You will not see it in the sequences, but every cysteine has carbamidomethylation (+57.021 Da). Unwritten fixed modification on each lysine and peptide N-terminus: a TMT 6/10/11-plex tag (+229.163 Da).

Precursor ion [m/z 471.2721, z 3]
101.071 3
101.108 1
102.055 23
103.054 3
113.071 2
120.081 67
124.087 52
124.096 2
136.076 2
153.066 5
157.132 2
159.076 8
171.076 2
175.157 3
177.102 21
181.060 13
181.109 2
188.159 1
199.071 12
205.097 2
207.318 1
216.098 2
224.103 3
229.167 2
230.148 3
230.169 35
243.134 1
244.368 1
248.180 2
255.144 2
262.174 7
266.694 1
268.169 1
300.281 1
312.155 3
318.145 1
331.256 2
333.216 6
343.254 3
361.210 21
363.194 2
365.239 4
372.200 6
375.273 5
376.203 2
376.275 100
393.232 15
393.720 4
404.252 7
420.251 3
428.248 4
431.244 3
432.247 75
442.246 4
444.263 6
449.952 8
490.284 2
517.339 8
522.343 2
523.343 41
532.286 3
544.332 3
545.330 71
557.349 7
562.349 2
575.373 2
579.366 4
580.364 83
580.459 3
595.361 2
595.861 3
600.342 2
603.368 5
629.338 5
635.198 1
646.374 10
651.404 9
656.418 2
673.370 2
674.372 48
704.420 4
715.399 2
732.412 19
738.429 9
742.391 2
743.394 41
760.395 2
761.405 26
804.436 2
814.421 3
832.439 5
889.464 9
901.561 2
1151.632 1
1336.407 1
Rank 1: MALESAGFK [99%]
PTMs: only the fixed ones
Molecular formula: C58[13C]8H108N12[15N]2O17S
Calculated monoisotopic mass: 1410.7947 Da
Precursor error: -0.1 ppm
Intensity explained: 72%
Bonds covered: 8 of 8
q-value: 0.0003
Order not fixed by the main ion series: none
Peak assignments: 102.055 is imm. E, 120.081 is imm. F, 159.076 is int. SA, 177.102 is int. GF-CO, 205.097 is int. GF, 216.098 is int. SAG, 230.169 is intact tag, 243.134 is int. LE, 262.174 is y2 2+, 333.216 is a1, 361.210 is b1, 376.275 is y1, 404.252 is a2, 432.247 is b2, 517.339 is a3, 523.343 is y2, 545.330 is b3, 580.364 is y3, 646.374 is a4, 651.404 is y4, 674.372 is b4, 738.429 is y5, 743.394 is b5-H2O, 761.405 is b5, 832.439 is b6, 889.464 is b7

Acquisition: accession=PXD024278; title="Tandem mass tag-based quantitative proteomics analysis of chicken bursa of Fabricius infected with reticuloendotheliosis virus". Organism of origin: Gallus gallus. The sample: strain: specific-pathogen-free chicken; material: bursa of Fabricius; fraction: 8. Protein digestion was performed with trypsin. For these measurements the instrument was Q Exactive Plus and fragmentation was done by HCD.